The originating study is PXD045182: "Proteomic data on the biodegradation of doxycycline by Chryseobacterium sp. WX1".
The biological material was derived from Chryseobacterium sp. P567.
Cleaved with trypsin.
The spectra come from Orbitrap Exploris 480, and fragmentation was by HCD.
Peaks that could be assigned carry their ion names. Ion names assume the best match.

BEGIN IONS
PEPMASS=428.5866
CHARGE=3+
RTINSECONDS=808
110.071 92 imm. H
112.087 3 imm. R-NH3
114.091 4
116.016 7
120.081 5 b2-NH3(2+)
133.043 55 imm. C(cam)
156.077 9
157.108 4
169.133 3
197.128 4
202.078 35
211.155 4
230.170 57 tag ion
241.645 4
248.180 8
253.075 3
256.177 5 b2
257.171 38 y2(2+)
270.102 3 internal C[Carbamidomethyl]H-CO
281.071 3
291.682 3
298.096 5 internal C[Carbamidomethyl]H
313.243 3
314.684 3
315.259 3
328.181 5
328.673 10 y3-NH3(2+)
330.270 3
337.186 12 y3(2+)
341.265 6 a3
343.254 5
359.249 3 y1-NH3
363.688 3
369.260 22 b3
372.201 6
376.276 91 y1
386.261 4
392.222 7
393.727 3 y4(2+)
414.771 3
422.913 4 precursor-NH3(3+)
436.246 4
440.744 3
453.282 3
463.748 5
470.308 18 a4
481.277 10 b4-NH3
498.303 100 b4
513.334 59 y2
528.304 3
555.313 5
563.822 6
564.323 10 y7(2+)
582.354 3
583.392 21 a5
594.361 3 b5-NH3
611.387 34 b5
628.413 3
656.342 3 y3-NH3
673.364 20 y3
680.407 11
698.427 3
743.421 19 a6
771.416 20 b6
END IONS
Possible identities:
* RVIEIC[Carbamidomethyl]HK[TMT6plex] (0.99)
Modifications: carbamidomethylation on C6 and a TMT 6/10/11-plex tag on K8; Calculated mass: 1282.7383 Da; Explained intensity: 80%; Observed mass: 1282.738 Da